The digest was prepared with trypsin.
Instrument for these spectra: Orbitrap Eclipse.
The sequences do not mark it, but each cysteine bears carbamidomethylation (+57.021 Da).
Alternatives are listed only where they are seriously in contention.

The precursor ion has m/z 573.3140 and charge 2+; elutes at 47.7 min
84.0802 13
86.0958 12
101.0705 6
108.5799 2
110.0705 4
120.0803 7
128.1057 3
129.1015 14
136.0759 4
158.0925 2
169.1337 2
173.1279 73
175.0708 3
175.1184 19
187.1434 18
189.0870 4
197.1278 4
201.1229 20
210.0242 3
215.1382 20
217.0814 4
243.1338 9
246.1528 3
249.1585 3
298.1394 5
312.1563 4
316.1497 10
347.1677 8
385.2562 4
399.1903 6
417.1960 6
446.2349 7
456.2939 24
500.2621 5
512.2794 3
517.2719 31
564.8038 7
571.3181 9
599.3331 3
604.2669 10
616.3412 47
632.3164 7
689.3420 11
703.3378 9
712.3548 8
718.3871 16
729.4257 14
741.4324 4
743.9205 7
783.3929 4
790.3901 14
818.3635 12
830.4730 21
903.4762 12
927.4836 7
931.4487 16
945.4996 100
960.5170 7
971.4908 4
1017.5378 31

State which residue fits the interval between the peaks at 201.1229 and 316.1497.
The observed gap, 115.0268, agrees with the residue mass of aspartate (D), 115.0269.

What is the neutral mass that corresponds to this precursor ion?
Neutral mass = 2 × (m/z − 1.00728) = 1144.613 Da.

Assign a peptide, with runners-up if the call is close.
1. TVDTLVAVGDR, probability 0.99

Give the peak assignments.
{"immonium L/I": 86.0958, "y1-NH3": 158.0925, "a2": 173.1279, "y1": 175.1184, "int(TL-CO)": 187.1434, "int(DT-CO)": 189.0870, "int(TL-H2O)": 197.1278, "b2": 201.1229, "int(TL)": 215.1382, "int(DT)": 217.0814, "b3-H2O": 298.1394, "b3": 316.1497, "y3": 347.1677, "b4-H2O": 399.1903, "b4": 417.1960, "y4": 446.2349, "y5": 517.2719, "parent-NH3++": 564.8038, "y6": 616.3412, "y7": 729.4257, "y8": 830.4730, "y9-H2O": 927.4836, "y9": 945.4996}
Further peaks fit a co-eluting peptide: LELTGPVCTR, charge 2, m/z 573.30; its peaks: b2 243.1338, y5 632.3164, y6 689.3420, y7 790.3901, y8 903.4762, b9 971.4908